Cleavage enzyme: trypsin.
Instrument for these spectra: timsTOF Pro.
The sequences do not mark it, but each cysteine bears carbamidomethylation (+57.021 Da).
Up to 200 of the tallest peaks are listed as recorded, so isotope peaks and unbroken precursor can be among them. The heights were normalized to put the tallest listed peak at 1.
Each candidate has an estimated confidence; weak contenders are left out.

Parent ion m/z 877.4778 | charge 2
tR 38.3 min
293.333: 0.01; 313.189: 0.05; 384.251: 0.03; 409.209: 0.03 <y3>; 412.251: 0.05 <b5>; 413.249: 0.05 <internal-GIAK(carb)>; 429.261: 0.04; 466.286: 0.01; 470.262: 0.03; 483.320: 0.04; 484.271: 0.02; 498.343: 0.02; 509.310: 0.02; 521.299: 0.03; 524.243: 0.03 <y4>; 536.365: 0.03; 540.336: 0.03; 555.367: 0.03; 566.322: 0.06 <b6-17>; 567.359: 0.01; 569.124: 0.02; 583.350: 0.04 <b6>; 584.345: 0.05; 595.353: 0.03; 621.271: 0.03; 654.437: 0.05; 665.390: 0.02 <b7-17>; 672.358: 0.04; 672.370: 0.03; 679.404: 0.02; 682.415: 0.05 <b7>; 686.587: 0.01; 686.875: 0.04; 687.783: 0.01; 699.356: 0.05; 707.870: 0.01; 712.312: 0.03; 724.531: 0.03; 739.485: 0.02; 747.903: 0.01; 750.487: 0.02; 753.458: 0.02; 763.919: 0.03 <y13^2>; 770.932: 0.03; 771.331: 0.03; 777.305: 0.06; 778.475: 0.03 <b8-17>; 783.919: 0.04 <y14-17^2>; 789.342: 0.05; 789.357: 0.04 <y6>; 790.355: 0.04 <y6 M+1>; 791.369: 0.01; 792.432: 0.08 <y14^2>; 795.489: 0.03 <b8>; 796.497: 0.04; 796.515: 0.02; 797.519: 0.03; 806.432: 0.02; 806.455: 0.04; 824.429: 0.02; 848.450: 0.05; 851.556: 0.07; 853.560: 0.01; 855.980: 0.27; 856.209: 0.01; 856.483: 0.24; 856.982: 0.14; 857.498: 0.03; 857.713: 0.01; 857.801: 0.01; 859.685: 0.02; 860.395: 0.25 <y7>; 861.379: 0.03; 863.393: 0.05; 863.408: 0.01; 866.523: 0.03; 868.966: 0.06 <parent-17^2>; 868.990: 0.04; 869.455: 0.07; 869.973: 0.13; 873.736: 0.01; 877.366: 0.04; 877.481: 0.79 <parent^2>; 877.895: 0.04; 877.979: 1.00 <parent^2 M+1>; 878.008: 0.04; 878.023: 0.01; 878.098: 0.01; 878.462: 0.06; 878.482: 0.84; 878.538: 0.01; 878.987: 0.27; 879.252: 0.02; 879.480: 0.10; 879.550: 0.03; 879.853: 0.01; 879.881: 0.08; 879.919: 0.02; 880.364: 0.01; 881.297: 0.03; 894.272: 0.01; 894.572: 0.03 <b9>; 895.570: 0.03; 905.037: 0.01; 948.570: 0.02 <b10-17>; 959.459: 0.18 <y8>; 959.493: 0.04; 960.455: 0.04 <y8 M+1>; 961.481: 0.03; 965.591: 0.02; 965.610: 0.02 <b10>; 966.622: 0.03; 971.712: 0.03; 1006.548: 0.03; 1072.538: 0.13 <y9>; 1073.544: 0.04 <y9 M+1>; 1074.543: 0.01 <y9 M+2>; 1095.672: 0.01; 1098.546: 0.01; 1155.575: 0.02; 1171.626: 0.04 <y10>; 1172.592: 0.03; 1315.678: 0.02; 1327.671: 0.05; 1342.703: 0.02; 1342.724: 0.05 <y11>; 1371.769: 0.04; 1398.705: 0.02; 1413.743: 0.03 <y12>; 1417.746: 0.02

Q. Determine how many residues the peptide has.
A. 16 residues long.

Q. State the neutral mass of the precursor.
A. M = (m/z − 1.00728) × 2 = 1752.941 Da.

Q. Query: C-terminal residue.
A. The residue is arginine (R).

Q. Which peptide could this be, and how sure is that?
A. VAGIAK(carb)VLVAQHDAYR, 0.90

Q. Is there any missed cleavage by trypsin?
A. No missed sites.

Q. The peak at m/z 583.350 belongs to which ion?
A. m/z 583.350: b6, the first 6 residues (VAGIAK), charge 1+.